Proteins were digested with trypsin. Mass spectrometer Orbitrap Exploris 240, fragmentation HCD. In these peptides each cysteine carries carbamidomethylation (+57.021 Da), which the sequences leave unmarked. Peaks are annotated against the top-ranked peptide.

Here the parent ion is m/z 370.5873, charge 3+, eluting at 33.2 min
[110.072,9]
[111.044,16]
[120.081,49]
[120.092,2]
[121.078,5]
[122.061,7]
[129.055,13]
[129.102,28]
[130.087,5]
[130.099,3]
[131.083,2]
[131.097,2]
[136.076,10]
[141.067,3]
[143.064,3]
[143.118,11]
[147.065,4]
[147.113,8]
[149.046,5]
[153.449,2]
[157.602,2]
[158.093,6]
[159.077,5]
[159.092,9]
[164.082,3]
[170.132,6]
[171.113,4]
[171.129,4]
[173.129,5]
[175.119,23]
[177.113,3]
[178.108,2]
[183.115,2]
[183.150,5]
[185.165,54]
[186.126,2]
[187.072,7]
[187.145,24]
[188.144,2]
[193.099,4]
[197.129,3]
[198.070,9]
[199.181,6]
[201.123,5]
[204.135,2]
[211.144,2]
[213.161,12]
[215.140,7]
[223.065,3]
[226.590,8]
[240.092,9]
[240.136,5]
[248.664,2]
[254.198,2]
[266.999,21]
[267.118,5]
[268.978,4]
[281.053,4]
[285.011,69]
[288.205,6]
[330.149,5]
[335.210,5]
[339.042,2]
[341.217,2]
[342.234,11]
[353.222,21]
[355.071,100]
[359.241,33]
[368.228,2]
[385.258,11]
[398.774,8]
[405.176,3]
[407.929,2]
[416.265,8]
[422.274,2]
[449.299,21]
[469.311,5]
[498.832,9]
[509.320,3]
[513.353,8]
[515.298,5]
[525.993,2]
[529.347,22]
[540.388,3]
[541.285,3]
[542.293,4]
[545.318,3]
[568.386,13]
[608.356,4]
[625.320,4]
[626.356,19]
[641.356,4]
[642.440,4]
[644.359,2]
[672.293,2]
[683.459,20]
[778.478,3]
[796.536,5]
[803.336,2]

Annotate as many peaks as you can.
{"175.119": "y1", "288.205": "y2", "385.258": "y3", "513.353": "y4", "683.459": "y6", "342.234": "y6^2", "796.536": "y7", "398.774": "y7^2", "449.299": "y8^2", "498.832": "y9^2", "213.161": "b2", "158.093": "y1-NH3", "368.228": "y3-NH3", "248.664": "y4-NH3^2", "185.165": "a2"}

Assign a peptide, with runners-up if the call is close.
LVTLGIKPIR
P(correct): 99%
Runners-up: none

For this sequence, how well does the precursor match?
Error +6.2 ppm vs. calculated m/z 370.5850.

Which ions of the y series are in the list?
y1, y2, y3, y4, y6, y7, y8 and y9.